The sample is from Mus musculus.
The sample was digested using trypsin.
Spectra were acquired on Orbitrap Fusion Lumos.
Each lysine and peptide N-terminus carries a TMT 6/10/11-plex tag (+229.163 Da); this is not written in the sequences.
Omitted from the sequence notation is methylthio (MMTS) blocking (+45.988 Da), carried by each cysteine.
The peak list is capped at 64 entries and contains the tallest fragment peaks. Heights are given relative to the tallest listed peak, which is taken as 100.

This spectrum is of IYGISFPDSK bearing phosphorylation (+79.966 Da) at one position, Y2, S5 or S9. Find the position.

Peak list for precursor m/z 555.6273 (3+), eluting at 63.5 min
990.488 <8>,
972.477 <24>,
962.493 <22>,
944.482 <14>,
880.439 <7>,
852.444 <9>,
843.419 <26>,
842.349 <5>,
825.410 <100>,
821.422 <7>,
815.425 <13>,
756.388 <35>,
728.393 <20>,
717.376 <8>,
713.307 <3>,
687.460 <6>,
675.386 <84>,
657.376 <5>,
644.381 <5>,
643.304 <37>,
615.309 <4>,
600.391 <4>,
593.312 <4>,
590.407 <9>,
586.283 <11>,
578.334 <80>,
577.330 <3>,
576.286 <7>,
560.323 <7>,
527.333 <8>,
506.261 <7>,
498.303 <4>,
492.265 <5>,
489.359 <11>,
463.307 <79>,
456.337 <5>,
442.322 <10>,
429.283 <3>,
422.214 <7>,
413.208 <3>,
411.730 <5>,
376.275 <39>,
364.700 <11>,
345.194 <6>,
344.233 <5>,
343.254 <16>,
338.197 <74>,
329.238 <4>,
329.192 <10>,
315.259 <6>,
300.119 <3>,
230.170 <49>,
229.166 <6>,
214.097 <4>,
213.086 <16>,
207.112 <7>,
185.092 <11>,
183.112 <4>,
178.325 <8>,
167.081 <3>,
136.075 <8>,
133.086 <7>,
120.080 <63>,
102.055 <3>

Site = Y2; peptide = IY[Phospho]GISFPDSK. For b2 at 586.283, b3 at 643.304 and b4 at 756.388, Y2 gives a match and placement on S5 gives none. The site that agrees with y2 at 463.307, y3 at 578.334 and y4 at 675.386 is Y2 and not S9.

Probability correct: 0.99
Fragment matches:
imm F	120.080
imm Y	136.075
int PD-CO	185.092
int PD	213.086
intact tag	230.170
int PDS	300.119
a1	315.259
y4-H2O(2+)	329.192
y4(2+)	338.197
b1	343.254
y1	376.275
y5(2+)	411.730
y2	463.307
y3-H2O	560.323
y3	578.334
b2	586.283
a3	615.309
b3	643.304
y4-H2O	657.376
y4	675.386
a4	728.393
b4	756.388
a5	815.425
b5-H2O	825.410
b5	843.419
a6	962.493
b6-H2O	972.477
b6	990.488